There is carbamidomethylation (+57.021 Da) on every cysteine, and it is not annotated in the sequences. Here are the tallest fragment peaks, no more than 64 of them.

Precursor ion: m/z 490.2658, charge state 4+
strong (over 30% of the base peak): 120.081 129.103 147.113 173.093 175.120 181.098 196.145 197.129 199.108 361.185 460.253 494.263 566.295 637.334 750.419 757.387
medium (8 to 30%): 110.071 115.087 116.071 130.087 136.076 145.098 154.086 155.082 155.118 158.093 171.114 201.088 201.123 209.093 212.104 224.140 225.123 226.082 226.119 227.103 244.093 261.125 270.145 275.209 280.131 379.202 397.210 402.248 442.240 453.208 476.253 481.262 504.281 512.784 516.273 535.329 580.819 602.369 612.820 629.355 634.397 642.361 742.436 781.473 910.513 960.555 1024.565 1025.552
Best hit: IHQHILPQGQGM[+15.9949]LSGIGR
How sure: probable, 90%
Modified residues: oxidation on M12 | Elemental formula: C84H140N28O24S | Theoretical neutral mass: 1957.0316 Da | Error: +1.3 ppm | Share of listed intensity explained: 14% | From protein: Nuclear pore complex protein Nup133 (NUP133, Q8WUM0) | Protein positions: 240-257 | Neutral mass: 1957.034 Da | Stretches of unproven order: I1-Q3, P7-G9, Q10-M12, L13-S14, G15-G17
Fragment ions: 175.12 = y1 | 402.25 = y4 | 602.37 = y6 | 379.20 = b3 | 516.27 = b4 | 629.36 = b5 | 742.44 = b6 | 1024.57 = b9 | 512.78 = b9++ | 158.09 = y1-NH3 | 504.28 = b9-NH3++ | 110.07 = immonium H

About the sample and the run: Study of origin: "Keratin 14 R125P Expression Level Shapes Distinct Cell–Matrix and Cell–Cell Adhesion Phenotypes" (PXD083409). The sample was sourced from Homo sapiens. The peptides come from proteins digested with trypsin. Instrument of acquisition: Q Exactive HF.